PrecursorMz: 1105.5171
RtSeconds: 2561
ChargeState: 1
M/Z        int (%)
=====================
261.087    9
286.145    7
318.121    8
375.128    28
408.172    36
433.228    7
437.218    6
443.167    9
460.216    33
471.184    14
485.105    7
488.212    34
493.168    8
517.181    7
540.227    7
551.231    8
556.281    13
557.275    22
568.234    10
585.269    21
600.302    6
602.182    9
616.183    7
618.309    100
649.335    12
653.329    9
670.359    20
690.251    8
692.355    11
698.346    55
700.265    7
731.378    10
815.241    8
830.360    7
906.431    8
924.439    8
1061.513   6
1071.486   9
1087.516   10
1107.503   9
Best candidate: MENLPLPEY
Est. probability: 99%
Mods: none
Formula: C50H76N10O16S
Calculated monoisotopic mass: 1104.5161 Da
Precursor mass error: -5.7 ppm
Matched intensity: 66%
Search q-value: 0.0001
Observed mass: 1104.510 Da
Matched peaks:
m/z 261.09: b2
m/z 375.13: b3
m/z 408.17: y3
m/z 460.22: a4
m/z 471.18: b4-NH3
m/z 488.21: b4
m/z 557.28: a5
m/z 568.23: b5-NH3
m/z 585.27: b5
m/z 600.30: y5-H2O
m/z 618.31: y5
m/z 670.36: a6
m/z 698.35: b6
m/z 906.43: b8-H2O
m/z 924.44: b8

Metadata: Sample source (organism): Homo sapiens. Recorded for this sample: material: pleural effusion cells; clinical group: epithelioid malignant pleural mesothelioma; extract: HLA class I peptides (W6/32 immunoprecipitation). Which protease was used? None; the peptides were measured undigested. Mass spectrometer used: Bruker Daltonics timsTOF series.